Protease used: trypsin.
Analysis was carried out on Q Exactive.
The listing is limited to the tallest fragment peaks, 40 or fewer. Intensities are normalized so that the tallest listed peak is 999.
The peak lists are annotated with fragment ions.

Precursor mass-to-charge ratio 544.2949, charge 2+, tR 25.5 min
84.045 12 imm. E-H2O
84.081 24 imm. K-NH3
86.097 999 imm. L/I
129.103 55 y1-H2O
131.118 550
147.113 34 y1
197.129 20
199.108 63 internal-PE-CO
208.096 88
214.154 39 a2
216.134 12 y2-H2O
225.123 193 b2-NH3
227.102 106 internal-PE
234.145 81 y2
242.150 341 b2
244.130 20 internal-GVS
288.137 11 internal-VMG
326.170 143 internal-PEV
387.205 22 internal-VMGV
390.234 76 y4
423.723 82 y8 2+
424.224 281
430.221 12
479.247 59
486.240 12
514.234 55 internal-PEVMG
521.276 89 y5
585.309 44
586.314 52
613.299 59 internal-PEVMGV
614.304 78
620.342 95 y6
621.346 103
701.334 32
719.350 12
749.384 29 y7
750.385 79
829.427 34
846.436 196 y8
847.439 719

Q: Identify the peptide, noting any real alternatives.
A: LQPEVMGVSK, 0.99